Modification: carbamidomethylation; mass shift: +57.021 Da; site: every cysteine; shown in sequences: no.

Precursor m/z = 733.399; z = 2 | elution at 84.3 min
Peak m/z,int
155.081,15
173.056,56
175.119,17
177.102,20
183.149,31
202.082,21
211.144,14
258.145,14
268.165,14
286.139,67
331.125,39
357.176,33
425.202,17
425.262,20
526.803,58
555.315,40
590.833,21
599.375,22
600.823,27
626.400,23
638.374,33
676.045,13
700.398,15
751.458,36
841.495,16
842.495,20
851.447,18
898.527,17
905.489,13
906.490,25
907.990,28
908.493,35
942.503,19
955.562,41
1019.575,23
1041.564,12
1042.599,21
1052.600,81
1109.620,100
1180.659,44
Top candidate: [Carbamyl]-EIAGPGFINVHLR - firm
Mods: carbamylation on the N-terminus
Elemental formula: C66H104N20O18
Cleavages seen: 9 of 12
Protein match: Arginine--tRNA ligase, cytoplasmic (RARS1, P54136)
Location: 155-167
Identified fragments: 1109.62 is y10; 1052.60 is y9; 286.14 is b2; 526.80 is y9++; 173.06 is b1; 1180.66 is y11; 555.32 is y10++; 751.46 is y6; 638.37 is y5; 357.18 is b3; 590.83 is y11++; 425.26 is y3; 898.53 is y7; 175.12 is y1; 155.08 is int GP; 258.15 is a2

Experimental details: Derived from Homo sapiens. Tandem mass spectra were obtained by HCD.